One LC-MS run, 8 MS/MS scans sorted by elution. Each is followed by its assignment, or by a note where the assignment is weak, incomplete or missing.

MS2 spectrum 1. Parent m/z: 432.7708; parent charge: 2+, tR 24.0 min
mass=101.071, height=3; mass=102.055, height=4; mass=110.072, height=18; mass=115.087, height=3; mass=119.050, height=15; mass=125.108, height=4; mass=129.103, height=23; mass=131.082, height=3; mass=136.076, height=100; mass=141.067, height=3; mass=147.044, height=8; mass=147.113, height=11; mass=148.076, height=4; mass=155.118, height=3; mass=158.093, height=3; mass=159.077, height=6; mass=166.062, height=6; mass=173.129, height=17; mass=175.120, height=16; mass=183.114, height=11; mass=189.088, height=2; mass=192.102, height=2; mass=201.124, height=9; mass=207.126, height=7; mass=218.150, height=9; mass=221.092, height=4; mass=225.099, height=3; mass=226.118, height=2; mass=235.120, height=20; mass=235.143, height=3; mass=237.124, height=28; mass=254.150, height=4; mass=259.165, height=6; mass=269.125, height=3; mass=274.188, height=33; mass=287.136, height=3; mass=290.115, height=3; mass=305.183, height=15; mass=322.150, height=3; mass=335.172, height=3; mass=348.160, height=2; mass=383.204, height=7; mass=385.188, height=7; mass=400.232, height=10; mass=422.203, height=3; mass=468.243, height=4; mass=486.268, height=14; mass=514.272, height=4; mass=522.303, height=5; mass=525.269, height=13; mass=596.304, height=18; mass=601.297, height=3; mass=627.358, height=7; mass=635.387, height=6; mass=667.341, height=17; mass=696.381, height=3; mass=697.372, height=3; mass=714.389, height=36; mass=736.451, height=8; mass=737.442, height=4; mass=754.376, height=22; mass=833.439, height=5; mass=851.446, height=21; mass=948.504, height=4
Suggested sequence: KTIIAYR, highly likely
Formula: C40H69N11O10; Error: +4.8 ppm; Intensity explained: 20%; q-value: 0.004
Matched peaks: imm. Y at 136.076, y1-17 at 158.093, y1 at 175.120, y4 at 522.303, y5 at 635.387
Further peaks fit a co-eluting peptide: YGEPHSLNPQR, charge 3, m/z 433.22; its peaks: b2 at 221.092, y3 at 400.232, y4 at 514.272, y5 at 627.358, y6 at 714.389, y7 at 851.446, y8 at 948.504

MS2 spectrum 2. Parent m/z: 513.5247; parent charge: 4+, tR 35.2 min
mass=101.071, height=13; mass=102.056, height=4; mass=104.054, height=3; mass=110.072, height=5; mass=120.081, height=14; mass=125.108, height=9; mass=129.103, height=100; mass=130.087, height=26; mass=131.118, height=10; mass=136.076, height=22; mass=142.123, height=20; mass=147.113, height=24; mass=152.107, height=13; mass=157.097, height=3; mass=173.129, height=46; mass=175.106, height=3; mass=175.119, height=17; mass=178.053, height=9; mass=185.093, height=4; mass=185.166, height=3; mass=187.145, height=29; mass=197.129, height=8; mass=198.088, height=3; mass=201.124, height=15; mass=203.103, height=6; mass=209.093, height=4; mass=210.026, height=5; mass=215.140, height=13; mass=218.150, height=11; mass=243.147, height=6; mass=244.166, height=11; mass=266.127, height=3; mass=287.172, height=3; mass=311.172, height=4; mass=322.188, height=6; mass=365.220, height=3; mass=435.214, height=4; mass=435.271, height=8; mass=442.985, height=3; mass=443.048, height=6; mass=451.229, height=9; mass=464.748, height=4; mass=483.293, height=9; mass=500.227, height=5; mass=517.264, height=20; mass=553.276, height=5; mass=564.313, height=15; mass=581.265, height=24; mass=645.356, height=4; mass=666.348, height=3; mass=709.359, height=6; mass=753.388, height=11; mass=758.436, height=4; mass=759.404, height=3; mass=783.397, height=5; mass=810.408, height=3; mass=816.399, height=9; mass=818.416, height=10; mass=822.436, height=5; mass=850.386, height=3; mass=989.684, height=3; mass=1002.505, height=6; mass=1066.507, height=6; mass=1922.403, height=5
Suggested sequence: LTTVNKNTIEDLKSM(ox)EAK, highly likely
Formula: C86H151N23O32S; Error: +3.9 ppm; Intensity explained: 46%; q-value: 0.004
Matched peaks: imm. E at 102.056, imm. M at 104.054, y1-18 at 129.103, y1-17 at 130.087, y1 at 147.113, a2 at 187.145, b2-18 at 197.129, y2-17 at 201.124, b2 at 215.140, y2 at 218.150, y5-64 at 517.264, y5 at 581.265, y6-64 at 645.356, y6 at 709.359, y13-17^2 at 753.388, y14-17^2 at 810.408, y7 at 822.436, y9 at 1066.507

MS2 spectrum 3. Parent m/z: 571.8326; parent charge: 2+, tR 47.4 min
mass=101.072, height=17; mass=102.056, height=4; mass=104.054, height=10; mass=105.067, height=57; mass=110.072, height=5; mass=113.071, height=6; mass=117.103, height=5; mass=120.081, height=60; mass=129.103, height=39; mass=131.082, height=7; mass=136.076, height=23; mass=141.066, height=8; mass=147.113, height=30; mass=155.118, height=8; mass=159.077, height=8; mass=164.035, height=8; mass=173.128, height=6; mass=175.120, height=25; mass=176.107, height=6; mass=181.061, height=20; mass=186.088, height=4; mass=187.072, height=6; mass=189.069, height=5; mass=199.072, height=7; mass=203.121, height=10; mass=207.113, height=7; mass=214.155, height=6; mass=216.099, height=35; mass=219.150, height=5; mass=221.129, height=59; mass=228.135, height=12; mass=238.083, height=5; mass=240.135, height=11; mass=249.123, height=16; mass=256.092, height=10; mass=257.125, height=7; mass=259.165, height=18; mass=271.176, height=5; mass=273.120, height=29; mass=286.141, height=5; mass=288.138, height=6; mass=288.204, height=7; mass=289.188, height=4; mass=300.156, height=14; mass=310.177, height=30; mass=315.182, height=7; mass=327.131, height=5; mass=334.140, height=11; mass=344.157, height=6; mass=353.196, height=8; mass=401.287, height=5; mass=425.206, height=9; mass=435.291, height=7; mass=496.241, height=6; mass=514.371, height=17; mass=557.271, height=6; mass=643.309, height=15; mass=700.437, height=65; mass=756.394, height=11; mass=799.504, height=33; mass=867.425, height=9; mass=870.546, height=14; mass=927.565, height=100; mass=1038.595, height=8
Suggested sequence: SQGAVGELILR, almost certain
Formula: C49H87N15O16; Error: +4.5 ppm; Intensity explained: 42%; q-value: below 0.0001
Matched peaks: imm. Q at 101.072, imm. E at 102.056, y1 at 175.120, b2-17 at 199.072, b2 at 216.099, int GAV at 228.135, b3-17 at 256.092, int QGA at 257.125, y2-17 at 271.176, b3 at 273.120, int VGE at 286.141, y2 at 288.204, int GEL at 300.156, b4-17 at 327.131, b4 at 344.157, y3 at 401.287, y4 at 514.371, y6 at 700.437, y7 at 799.504, y8 at 870.546, y9 at 927.565, y10-17 at 1038.595
Further peaks fit a co-eluting peptide: GTVQIFADYK, charge 2, m/z 571.30; its peaks: y1 at 147.113, b2 at 159.077, y2 at 310.177, y3 at 425.206, y4 at 496.241, y5 at 643.309, y6 at 756.394

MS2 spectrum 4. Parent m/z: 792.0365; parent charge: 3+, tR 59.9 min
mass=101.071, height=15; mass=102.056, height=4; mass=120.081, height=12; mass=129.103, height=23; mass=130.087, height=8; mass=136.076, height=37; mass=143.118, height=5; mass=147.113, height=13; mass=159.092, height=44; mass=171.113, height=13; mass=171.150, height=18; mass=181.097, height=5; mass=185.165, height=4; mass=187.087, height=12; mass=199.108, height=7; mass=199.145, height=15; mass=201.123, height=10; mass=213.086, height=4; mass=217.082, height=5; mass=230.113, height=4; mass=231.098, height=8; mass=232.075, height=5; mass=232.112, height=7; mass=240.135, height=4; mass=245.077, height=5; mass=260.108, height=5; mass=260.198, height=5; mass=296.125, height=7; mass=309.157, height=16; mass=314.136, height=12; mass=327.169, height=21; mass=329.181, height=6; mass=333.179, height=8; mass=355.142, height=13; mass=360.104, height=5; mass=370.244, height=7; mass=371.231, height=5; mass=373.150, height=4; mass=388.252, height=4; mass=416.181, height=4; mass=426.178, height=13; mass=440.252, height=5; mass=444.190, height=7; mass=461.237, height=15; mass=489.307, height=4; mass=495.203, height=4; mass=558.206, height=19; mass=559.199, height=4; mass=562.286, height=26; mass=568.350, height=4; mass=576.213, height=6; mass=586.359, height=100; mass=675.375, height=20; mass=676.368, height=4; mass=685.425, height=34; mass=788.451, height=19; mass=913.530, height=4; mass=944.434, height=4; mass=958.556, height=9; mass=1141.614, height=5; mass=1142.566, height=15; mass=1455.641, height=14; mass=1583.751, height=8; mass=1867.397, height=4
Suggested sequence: EGWAC(cam)VSNDPTDEDIVPTQLK, highly likely
Formula: C101H156N26O38S; Error: +3.5 ppm; Intensity explained: 53%; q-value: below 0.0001
Matched peaks: imm. Q at 101.071, a1 at 102.056, y1-18 at 129.103, y1-17 at 130.087, y1 at 147.113, imm. W at 159.092, y2 at 260.198, int DPT-18 at 296.125, int PTQ-18 at 309.157, int DPT at 314.136, int PTQ at 327.169, b3-18 at 355.142, int DED at 360.104, y3-18 at 370.244, y3-17 at 371.231, b3 at 373.150, y3 at 388.252, int VSND at 416.181, b4-18 at 426.178, int PTQL at 440.252, b4 at 444.190, y4 at 489.307, int PTDED at 558.206, y5-18 at 568.350, y5 at 586.359, y6 at 685.425, y8 at 913.530
Further peaks fit a co-eluting peptide: VVTELEKNNDLYAVIITGAGEK, charge 3, m/z 792.76; its peaks: b2 at 199.145, y3 at 333.179, y5 at 461.237, y6 at 562.286, y8 at 788.451, y10 at 958.556, b10 at 1142.566

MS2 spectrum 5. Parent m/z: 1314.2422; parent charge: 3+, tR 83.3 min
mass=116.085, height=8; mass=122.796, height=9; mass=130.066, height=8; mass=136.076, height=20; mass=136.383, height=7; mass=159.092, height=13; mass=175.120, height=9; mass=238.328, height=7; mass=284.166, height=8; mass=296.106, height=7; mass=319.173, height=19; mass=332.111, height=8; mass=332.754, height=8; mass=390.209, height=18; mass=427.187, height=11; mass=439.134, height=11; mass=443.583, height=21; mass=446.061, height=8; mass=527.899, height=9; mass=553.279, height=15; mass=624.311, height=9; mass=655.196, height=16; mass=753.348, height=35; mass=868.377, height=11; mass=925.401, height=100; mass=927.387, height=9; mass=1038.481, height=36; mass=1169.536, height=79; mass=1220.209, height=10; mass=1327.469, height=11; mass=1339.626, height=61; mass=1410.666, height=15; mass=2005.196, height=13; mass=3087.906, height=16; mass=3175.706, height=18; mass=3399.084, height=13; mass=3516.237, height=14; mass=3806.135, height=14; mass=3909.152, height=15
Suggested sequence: SEDC(cam)YIDLLTDSGTNAMSDQQWAGIMIGDEAYAGSR, highly likely
Formula: C164H250N44O63S3; Error: +4.4 ppm; Intensity explained: 64%; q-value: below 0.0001
Matched peaks: imm. Y at 136.076, imm. W at 159.092, y1 at 175.120, y3 at 319.173, b3 at 332.111, y4 at 390.209, y5 at 553.279, y6 at 624.311, b5 at 655.196, y7 at 753.348, y8 at 868.377, y9 at 925.401, y10 at 1038.481, y11 at 1169.536, y13 at 1339.626, y14 at 1410.666

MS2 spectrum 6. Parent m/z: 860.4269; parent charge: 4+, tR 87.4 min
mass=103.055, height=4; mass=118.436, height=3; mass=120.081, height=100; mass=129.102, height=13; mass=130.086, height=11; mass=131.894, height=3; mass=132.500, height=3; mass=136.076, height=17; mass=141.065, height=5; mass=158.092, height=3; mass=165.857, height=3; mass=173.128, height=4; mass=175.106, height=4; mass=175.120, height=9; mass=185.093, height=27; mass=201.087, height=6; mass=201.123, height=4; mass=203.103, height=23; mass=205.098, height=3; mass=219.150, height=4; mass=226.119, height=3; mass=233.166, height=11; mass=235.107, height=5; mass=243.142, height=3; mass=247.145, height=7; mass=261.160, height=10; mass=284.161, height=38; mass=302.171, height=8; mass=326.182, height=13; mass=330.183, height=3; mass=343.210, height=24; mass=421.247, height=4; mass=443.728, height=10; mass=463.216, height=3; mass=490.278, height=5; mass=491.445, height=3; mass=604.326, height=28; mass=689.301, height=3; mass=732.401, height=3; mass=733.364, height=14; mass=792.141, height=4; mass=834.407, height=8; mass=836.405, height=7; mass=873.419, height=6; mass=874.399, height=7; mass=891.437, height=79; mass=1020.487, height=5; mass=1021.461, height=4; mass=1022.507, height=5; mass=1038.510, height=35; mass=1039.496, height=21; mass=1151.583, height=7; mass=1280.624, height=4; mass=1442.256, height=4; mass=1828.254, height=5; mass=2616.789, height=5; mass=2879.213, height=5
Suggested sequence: TTVFLSDINNFAEMNKVYAEIFGTENFPAR, highly likely
Formula: C156H232N38O48S; Error: +5.3 ppm; Intensity explained: 79%; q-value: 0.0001
Matched peaks: imm. F at 120.081, imm. Y at 136.076, y1-17 at 158.092, int TV-28 at 173.128, a2 at 175.106, y1 at 175.120, b2-18 at 185.093, int AE at 201.087, int TV at 201.123, b2 at 203.103, int FG at 205.098, int VF-28 at 219.150, int FL-28 at 233.166, int YA at 235.107, int VF at 247.145, int FL at 261.160, b3-18 at 284.161, b3 at 302.171, y3-17 at 326.182, y3 at 343.210, y4 at 490.278, y5 at 604.326, y6 at 733.364, y7 at 834.407, y8-18 at 873.419, y8-17 at 874.399, y8 at 891.437, y9-18 at 1020.487, y9-17 at 1021.461, y9 at 1038.510, y10 at 1151.583, y11 at 1280.624

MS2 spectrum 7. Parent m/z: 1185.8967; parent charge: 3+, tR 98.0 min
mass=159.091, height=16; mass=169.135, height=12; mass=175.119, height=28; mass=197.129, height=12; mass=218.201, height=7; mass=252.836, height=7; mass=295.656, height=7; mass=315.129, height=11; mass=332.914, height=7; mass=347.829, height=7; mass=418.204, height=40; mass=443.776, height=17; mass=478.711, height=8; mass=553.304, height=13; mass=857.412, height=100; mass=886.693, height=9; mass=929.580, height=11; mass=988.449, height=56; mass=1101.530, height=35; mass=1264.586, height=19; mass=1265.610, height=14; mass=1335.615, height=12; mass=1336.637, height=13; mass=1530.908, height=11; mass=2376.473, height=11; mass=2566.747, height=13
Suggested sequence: ALDNC(cam)TIYTLWMDPVLNEAAYIMPGLGDAGDR, about even
Matched peaks: imm. W at 159.091, int PV-28 at 169.135, y1 at 175.119, int PV at 197.129, int NEA at 315.129, y4 at 418.204, y9 at 857.412, y10 at 988.449, y11 at 1101.530, y12 at 1264.586, y13 at 1335.615

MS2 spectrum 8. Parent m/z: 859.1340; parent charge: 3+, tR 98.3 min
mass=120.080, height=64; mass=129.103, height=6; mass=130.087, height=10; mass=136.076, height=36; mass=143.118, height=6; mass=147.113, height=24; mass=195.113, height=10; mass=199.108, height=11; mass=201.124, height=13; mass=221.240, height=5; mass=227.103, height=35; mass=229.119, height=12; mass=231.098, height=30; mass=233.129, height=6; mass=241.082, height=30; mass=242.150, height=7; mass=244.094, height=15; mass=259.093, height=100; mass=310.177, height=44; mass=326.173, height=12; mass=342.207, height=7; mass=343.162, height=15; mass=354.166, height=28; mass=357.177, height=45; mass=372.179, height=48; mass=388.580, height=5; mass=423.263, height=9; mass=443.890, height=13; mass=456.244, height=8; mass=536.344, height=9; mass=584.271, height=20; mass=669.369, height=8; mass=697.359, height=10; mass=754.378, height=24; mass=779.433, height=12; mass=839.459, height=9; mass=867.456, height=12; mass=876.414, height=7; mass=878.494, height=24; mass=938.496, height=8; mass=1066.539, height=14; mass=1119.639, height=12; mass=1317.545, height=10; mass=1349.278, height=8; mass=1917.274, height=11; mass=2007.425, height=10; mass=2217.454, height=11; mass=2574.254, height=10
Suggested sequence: EELFPPYPELGLAGALVQDLIYK, highly likely
Formula: C123H187N25O35; Error: +7.0 ppm; Intensity explained: 79%; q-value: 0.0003
Matched peaks: imm. F at 120.080, y1-18 at 129.103, y1-17 at 130.087, imm. Y at 136.076, y1 at 147.113, int PP at 195.113, int PE-28 at 199.108, int DL-28 at 201.124, int PE at 227.103, int DL at 229.119, a2 at 231.098, b2-18 at 241.082, int GLA at 242.150, int QD at 244.094, b2 at 259.093, y2 at 310.177, int VQD at 343.162, b3-18 at 354.166, int QDL at 357.177, b3 at 372.179, y3 at 423.263, int LVQD at 456.244, y4 at 536.344, int PPYPE at 584.271, int PPYPEL at 697.359, y6 at 779.433, b7 at 876.414, y7 at 878.494, y10 at 1119.639

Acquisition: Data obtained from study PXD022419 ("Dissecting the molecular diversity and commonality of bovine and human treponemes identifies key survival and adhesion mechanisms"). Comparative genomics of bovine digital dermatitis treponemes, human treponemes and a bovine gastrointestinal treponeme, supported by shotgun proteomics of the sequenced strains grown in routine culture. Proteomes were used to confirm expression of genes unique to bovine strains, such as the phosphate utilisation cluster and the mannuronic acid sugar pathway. The sample: material: cell pellet. Proteins were cut into peptides with trypsin. These spectra were measured on Q Exactive.